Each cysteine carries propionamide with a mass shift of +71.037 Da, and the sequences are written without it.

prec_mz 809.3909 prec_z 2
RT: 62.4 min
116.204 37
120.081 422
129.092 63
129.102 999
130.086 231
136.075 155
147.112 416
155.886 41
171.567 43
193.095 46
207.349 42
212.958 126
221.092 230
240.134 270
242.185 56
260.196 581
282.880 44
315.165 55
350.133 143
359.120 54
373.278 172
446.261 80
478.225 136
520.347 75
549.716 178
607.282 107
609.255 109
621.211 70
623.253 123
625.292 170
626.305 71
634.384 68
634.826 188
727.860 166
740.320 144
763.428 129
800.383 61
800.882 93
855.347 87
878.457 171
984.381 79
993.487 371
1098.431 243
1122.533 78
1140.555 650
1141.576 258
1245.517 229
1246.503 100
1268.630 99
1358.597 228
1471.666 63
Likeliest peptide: YGEKFDDENFILK, 0.99
PTMs: none; Molecular formula: C75H108N16O24; Mass error: -3.1 ppm; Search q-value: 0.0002; Specificity: one end was not made by the enzyme; Order taken from the database: none
Fragment ions:
imm. F 120.08
y1-H2O 129.10
y1-NH3 130.09
imm. Y 136.08
y1 147.11
a2 193.10
b2 221.09
y2-H2O 242.19
y2 260.20
int. GEK 315.17
b3 350.13
int. DEN 359.12
y3 373.28
b4 478.23
y4 520.35
b9 2+ 549.72
b5-H2O 607.28
b10 2+ 623.25
b5 625.29
y10-NH3 2+ 626.31
y5 634.38
y10 2+ 634.83
y12 2+ 727.86
b6 740.32
y6 763.43
precursor-H2O 2+ 800.38
precursor-NH3 2+ 800.88
b7 855.35
y7 878.46
b8 984.38
y8 993.49
b9 1098.43
y9-H2O 1122.53
y9 1140.56
b10 1245.52
y10 1268.63
b11 1358.60
b12 1471.67

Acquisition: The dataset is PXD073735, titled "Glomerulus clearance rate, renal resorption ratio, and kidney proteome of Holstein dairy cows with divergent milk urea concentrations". Material from Bos taurus was analysed. Recorded for this sample: strain: German Holstein; material: kidney cortex and medulla; medium: total mixed ration, 15% crude protein. The proteins were cleaved with trypsin. Measured on Q Exactive HF.